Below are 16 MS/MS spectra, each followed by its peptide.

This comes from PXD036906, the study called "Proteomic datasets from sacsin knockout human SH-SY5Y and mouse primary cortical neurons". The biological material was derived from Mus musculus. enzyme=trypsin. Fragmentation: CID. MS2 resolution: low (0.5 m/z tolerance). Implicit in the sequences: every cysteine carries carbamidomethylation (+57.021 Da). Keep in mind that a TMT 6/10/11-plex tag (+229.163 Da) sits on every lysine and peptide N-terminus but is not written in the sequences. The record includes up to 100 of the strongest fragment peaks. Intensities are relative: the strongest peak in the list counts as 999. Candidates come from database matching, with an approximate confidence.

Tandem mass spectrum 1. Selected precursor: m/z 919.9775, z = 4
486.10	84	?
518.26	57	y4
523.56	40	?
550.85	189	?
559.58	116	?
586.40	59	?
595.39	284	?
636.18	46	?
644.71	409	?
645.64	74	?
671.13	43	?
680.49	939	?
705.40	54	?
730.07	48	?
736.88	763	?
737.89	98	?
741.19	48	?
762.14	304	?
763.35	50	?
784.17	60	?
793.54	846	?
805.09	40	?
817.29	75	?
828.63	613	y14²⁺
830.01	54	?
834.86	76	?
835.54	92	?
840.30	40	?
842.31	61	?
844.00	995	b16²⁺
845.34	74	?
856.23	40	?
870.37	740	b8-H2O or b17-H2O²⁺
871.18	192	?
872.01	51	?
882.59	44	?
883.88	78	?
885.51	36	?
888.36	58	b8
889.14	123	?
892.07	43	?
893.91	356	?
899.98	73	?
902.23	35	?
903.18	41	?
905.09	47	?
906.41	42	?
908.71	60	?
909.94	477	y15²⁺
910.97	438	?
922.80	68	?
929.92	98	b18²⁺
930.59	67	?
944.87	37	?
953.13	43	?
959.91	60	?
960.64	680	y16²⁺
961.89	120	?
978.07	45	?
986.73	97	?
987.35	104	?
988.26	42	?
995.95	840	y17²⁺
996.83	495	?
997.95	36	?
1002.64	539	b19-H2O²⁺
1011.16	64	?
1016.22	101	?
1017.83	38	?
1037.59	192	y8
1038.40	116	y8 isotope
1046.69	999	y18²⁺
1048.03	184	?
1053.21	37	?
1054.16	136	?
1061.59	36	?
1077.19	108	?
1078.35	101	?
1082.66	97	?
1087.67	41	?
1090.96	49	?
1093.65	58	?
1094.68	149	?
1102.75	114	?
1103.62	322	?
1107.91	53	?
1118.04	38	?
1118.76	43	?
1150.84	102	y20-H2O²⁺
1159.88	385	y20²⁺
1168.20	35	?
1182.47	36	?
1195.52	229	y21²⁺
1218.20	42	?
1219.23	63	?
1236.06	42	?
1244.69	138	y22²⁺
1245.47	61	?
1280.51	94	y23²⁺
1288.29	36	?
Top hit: DLGGSSAATEAVAILTATYPVGHMPYGWLTEIR
Certainty: confident

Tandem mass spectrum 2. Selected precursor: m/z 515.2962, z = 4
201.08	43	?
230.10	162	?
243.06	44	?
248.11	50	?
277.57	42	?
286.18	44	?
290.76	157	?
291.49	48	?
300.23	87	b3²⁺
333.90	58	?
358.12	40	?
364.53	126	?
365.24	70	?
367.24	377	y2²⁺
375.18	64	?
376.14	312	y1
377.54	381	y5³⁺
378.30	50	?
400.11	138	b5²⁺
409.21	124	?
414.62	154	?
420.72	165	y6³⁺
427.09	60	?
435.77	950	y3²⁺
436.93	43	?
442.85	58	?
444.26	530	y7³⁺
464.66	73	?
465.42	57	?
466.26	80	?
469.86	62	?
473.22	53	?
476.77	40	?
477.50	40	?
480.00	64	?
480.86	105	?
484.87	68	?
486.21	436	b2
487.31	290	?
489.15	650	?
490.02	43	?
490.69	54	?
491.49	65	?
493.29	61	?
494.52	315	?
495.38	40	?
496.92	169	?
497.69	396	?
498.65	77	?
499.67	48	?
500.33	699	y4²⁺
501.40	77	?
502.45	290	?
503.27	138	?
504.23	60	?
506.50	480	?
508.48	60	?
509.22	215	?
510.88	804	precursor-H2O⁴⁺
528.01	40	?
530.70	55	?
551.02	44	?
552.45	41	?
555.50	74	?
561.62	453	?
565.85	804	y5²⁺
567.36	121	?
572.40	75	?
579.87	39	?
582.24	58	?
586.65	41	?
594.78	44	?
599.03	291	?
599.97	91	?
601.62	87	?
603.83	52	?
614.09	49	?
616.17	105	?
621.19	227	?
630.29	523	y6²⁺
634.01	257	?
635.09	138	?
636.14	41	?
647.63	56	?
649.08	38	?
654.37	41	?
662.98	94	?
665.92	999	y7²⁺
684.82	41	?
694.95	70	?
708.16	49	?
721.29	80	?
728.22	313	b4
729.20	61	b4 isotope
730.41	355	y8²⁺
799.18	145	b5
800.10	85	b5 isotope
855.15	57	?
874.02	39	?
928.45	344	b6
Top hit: QQLEAEMEHKK
Certainty: confident

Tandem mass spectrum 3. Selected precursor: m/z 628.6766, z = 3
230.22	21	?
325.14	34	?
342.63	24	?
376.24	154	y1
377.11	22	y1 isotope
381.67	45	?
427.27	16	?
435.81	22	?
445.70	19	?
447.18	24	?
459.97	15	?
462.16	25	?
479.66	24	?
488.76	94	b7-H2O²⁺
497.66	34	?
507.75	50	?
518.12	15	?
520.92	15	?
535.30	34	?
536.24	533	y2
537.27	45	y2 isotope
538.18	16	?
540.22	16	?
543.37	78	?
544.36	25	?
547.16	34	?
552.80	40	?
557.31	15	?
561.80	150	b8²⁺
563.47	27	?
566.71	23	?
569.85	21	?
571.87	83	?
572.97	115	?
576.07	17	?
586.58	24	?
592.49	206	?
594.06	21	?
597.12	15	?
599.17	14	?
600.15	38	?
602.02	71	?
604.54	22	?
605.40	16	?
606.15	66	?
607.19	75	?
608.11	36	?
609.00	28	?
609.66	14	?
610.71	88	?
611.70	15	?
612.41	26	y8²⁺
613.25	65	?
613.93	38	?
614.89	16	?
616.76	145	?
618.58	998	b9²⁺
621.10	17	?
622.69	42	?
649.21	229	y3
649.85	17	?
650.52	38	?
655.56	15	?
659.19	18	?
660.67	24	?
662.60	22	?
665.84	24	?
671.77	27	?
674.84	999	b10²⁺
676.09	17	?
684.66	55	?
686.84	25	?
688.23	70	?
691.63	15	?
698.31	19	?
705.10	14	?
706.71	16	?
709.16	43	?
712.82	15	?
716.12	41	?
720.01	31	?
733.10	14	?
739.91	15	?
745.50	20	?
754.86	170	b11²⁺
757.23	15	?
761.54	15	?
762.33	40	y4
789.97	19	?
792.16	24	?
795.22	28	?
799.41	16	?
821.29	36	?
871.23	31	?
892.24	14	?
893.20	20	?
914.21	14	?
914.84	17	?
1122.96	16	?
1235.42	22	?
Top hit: SACLMTTQLICK
Certainty: confident

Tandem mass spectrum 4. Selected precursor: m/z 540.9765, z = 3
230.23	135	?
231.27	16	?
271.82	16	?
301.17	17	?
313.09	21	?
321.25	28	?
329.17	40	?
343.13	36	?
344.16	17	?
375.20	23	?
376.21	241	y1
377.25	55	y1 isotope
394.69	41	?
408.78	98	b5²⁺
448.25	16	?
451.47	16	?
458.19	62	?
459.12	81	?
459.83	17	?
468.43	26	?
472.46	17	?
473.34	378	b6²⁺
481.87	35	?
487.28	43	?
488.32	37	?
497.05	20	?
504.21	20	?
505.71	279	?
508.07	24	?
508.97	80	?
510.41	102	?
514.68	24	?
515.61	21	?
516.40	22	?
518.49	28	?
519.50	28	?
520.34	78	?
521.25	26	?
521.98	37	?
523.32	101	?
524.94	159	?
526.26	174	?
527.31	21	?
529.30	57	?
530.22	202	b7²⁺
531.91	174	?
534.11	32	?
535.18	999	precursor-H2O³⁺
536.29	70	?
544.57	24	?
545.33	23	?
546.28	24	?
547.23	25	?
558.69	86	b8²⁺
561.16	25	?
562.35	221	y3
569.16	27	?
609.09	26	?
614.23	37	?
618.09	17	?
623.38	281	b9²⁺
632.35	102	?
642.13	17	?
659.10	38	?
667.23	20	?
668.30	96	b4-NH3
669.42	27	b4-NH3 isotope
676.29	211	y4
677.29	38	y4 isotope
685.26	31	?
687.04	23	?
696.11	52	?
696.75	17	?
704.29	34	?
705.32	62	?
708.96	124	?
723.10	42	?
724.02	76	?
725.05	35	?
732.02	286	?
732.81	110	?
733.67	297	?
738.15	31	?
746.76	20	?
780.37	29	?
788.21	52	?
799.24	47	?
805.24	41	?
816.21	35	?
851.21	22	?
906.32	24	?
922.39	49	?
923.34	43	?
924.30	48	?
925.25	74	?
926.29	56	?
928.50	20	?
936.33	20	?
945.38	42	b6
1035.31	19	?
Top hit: RVTVMENGEK
Certainty: confident

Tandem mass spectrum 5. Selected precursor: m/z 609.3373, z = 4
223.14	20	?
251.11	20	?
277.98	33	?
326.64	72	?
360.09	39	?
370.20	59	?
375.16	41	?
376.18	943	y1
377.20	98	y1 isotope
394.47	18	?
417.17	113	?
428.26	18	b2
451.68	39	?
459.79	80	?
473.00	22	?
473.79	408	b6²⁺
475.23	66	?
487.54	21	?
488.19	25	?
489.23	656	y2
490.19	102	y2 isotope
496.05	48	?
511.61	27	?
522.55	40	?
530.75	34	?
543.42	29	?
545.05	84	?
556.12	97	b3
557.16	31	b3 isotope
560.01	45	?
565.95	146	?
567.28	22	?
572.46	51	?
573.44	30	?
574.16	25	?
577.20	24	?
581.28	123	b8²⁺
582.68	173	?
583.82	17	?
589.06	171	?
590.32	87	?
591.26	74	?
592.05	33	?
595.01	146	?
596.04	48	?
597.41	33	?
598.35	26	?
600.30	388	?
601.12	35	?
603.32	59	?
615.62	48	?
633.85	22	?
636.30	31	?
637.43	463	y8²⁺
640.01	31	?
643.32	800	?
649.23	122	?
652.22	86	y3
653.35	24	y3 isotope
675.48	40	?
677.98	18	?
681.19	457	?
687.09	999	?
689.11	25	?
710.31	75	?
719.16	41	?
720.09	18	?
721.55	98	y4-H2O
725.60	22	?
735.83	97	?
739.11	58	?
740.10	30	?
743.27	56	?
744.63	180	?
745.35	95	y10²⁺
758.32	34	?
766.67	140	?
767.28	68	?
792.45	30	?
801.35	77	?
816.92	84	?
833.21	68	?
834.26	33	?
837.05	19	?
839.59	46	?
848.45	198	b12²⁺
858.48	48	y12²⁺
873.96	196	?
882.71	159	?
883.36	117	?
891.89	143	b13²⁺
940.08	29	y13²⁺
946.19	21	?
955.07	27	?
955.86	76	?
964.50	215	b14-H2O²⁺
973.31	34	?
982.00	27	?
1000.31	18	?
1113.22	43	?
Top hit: VVQYNINTEELYSYLK
Certainty: confident

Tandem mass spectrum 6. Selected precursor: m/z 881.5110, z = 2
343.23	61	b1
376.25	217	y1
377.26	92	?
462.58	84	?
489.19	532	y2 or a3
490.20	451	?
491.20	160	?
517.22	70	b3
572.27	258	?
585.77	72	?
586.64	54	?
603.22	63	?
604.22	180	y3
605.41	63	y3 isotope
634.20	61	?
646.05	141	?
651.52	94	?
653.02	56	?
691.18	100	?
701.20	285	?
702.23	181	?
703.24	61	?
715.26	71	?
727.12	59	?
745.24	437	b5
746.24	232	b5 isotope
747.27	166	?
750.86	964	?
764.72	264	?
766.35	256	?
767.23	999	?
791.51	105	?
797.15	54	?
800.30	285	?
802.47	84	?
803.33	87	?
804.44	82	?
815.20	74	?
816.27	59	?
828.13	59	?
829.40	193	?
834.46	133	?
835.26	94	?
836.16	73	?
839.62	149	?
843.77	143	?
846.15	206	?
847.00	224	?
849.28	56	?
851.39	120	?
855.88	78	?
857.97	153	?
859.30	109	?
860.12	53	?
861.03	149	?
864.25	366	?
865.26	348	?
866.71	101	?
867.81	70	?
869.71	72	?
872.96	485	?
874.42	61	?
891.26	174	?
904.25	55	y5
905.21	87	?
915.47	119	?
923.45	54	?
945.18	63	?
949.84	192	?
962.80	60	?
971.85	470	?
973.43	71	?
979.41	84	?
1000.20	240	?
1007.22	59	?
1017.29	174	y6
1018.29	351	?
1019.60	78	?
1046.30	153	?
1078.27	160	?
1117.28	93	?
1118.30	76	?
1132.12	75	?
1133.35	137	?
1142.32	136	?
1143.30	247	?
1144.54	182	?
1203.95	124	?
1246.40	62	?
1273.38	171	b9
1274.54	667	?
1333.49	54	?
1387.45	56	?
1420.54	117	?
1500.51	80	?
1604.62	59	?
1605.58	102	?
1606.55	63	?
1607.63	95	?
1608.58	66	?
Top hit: LSSIDLNWDLK
Certainty: fairly confident

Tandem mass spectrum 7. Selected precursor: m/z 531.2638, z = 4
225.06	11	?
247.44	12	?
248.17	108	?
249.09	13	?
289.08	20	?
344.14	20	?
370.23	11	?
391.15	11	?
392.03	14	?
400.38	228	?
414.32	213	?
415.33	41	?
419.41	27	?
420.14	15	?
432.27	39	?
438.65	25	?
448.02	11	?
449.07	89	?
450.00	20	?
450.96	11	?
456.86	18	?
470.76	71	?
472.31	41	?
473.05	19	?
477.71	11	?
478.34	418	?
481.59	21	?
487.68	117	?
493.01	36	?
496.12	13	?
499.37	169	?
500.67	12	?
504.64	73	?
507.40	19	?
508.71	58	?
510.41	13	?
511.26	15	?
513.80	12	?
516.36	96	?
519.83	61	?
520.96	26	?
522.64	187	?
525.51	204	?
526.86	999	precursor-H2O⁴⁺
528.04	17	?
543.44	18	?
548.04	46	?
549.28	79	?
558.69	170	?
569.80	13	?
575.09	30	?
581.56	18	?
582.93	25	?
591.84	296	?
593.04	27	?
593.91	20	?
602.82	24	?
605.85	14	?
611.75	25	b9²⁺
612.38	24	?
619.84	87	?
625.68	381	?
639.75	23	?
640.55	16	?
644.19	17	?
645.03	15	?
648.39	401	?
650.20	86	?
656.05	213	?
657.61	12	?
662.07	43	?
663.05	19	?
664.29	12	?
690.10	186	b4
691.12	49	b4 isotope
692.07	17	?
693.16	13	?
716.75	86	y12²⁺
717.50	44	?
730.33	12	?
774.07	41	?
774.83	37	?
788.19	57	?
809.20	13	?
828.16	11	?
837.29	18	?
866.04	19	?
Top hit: CANDVFQASNPLWQSR
Certainty: fairly confident

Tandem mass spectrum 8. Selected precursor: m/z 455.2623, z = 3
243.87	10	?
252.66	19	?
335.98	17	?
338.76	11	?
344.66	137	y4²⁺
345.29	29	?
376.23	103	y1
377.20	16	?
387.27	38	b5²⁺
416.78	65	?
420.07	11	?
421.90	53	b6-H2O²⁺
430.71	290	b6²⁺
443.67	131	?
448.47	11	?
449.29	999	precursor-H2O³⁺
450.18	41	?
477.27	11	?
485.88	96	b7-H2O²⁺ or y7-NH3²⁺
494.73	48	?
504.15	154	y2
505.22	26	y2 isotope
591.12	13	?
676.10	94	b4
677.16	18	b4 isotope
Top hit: FANNPSQK
Certainty: confident

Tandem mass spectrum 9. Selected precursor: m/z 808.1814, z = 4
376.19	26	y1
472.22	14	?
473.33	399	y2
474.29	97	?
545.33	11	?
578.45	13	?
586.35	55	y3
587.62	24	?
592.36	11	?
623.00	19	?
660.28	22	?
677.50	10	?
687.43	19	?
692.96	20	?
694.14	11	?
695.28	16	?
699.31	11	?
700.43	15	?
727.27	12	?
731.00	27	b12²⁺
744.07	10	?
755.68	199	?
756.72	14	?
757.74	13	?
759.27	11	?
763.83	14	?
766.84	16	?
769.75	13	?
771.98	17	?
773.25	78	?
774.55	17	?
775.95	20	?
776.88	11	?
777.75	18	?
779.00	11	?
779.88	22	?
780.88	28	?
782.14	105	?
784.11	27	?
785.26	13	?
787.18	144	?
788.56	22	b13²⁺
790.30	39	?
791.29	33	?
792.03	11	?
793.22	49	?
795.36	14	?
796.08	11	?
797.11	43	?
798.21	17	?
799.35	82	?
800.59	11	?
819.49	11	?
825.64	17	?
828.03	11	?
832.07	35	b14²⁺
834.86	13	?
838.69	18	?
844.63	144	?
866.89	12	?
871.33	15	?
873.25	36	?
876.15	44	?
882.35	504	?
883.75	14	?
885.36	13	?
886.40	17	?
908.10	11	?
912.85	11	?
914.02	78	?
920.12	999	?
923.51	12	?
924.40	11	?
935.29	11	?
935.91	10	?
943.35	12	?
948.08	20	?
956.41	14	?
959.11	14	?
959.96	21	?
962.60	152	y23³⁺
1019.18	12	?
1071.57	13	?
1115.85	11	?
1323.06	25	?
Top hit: DEVQNEGTAAESDSPLKEDGLLPK
Certainty: confident

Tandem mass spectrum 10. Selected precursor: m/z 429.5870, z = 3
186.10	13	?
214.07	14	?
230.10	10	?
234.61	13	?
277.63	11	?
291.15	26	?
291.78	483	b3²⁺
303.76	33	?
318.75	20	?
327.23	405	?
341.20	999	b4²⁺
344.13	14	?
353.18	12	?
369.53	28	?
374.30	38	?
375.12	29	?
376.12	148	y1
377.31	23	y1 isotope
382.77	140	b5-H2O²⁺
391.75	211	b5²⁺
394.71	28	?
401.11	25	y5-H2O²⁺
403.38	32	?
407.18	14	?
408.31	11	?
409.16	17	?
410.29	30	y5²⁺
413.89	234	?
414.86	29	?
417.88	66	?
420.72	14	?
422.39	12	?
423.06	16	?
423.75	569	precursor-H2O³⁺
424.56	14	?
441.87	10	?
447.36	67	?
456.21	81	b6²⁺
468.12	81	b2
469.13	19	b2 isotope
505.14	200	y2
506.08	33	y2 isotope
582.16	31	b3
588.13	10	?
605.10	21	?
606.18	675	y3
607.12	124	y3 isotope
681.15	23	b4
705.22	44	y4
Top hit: THNVTEK
Certainty: confident

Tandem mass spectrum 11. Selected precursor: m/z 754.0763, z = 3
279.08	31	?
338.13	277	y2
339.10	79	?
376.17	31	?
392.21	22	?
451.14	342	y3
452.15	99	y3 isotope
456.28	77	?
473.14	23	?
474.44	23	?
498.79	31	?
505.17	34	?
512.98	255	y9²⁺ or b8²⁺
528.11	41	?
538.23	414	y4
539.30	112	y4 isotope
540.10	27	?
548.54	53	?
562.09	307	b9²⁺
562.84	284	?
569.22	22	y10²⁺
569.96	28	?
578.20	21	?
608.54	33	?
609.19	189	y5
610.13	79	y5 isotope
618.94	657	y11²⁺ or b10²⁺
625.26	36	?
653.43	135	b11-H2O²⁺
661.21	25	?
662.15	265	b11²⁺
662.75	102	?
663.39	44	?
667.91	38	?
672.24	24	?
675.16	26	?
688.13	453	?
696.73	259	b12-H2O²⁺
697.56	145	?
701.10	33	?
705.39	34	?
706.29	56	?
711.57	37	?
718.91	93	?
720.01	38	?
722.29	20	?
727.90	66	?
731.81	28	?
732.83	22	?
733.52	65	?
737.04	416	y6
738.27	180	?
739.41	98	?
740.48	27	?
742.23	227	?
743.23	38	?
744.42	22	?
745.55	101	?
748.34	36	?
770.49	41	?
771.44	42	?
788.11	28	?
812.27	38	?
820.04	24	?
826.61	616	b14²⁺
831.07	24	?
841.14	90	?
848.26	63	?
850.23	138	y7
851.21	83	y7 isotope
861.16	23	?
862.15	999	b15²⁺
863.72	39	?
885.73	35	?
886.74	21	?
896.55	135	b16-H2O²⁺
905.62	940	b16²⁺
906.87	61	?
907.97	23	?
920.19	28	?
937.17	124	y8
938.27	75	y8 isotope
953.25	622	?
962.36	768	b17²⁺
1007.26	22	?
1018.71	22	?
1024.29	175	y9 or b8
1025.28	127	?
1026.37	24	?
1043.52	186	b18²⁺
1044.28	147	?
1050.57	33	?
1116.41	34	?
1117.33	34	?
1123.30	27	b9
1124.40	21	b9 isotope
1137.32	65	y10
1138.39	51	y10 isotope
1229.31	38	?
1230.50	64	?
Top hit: SHADDVGLVLSSLQASIYR
Certainty: confident

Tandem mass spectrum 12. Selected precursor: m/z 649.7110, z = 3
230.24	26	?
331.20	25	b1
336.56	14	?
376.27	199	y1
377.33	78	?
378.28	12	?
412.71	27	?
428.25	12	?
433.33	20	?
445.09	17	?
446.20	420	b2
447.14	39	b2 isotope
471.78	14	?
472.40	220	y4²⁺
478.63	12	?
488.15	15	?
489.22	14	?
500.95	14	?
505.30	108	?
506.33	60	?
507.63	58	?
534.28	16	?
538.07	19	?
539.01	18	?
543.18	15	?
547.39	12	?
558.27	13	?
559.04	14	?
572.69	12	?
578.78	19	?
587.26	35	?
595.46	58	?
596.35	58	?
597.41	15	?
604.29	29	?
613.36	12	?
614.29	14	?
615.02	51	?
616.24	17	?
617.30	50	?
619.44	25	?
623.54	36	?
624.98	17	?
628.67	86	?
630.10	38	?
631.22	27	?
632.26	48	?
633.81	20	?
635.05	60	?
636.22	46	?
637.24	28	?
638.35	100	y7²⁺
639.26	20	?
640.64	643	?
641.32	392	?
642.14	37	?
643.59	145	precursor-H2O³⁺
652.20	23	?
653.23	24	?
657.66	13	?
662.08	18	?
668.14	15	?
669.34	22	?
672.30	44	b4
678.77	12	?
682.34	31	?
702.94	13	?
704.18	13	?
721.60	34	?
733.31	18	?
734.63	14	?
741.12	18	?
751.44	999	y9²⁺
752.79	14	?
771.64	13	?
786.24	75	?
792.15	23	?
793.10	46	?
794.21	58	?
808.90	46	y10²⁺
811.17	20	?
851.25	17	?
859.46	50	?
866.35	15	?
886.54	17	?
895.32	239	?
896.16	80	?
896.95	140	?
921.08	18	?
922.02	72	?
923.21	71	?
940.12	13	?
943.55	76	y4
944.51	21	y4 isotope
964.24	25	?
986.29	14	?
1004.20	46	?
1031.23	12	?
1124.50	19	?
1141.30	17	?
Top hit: TDPECTAPLKK
Certainty: confident

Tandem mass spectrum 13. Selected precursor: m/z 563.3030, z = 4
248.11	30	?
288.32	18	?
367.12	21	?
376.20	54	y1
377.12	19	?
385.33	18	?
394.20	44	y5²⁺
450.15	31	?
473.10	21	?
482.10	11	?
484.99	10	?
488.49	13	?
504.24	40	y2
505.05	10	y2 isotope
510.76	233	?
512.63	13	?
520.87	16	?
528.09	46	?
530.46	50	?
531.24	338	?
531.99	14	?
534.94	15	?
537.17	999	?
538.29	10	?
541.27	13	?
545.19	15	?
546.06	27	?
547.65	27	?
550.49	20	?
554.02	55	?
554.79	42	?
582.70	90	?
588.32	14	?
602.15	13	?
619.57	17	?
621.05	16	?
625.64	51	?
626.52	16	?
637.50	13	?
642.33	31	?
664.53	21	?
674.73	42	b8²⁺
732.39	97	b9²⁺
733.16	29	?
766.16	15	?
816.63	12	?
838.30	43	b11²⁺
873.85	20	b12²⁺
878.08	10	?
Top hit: M(ox)LGGEEEKDPDAQK
Certainty: fairly confident

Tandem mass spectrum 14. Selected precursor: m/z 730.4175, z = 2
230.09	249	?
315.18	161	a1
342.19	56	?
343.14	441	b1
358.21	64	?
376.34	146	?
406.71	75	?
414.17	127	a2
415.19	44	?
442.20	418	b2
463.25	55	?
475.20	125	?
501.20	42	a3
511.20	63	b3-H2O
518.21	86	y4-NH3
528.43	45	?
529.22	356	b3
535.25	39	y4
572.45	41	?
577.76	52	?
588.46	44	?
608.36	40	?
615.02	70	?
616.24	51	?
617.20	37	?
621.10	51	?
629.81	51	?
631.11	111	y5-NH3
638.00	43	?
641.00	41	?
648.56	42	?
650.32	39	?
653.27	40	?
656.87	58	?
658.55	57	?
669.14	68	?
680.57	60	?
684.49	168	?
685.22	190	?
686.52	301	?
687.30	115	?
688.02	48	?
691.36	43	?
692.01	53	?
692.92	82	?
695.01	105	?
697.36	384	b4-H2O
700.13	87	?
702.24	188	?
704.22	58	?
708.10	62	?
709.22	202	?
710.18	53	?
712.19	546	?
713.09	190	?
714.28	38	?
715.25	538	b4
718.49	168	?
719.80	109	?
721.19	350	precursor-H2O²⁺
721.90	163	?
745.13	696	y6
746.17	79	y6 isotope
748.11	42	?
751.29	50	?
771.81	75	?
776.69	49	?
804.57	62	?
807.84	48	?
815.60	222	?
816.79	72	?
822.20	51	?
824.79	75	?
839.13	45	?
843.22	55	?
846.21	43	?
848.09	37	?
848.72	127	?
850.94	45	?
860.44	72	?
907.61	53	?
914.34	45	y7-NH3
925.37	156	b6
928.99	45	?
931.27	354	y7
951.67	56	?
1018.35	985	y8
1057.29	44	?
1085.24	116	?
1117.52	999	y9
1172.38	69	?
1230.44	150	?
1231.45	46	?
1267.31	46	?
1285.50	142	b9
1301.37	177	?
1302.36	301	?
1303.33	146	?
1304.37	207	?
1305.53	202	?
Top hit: LVSWPLCSLR
Certainty: confident

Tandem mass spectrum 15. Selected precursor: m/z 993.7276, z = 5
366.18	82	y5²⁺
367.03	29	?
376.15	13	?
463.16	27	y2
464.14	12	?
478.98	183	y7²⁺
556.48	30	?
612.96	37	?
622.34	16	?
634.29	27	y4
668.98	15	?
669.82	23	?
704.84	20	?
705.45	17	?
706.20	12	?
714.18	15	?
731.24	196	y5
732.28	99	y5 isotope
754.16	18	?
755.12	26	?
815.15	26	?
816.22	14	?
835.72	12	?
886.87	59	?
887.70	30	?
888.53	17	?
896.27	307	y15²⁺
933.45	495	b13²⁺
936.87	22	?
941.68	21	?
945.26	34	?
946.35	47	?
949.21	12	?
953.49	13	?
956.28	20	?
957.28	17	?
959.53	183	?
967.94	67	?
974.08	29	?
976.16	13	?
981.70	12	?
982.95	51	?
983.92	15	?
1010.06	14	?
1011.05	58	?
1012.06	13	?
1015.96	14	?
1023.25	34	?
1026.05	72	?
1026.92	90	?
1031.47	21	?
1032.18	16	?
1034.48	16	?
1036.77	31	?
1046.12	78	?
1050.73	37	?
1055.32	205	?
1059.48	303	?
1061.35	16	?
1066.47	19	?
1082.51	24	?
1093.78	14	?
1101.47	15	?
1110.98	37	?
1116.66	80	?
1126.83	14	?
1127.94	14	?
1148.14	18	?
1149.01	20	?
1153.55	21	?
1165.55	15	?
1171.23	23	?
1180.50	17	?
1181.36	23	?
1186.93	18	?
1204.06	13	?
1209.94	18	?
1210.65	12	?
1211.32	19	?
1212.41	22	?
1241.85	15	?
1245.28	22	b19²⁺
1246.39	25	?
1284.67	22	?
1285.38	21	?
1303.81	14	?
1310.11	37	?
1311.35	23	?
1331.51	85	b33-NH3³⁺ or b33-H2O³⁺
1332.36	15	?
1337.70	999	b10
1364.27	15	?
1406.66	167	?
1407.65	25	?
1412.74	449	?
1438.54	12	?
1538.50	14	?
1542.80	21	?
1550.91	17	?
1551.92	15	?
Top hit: VQQTEPQALLAVKPVAVEEEQEAEVPTHPEDGTPQPGNSK
Certainty: confident

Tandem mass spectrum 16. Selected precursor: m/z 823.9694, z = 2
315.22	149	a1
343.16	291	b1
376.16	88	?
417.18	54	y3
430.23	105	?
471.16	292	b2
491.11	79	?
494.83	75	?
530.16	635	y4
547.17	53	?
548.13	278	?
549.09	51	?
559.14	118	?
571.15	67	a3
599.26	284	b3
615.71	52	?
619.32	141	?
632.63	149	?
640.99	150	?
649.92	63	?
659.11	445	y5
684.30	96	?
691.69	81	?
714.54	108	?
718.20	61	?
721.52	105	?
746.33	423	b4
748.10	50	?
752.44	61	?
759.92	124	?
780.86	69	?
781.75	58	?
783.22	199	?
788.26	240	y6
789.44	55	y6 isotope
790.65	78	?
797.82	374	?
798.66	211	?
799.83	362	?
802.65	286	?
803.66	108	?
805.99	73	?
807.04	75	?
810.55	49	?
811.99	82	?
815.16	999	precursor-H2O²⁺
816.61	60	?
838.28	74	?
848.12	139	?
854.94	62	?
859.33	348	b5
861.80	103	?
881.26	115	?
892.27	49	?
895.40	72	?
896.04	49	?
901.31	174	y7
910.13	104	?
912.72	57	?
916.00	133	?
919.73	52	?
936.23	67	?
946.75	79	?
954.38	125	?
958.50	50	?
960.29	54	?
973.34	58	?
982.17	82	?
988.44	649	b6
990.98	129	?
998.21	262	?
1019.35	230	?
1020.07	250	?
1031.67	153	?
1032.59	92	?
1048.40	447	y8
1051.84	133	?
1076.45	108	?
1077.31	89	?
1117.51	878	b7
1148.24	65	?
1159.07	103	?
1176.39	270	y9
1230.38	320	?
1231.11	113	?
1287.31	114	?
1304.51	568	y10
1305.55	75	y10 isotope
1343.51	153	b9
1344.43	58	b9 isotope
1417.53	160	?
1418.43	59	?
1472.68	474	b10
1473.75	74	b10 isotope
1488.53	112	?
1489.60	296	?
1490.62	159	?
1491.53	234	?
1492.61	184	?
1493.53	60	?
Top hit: LQQFIEELLER
Certainty: confident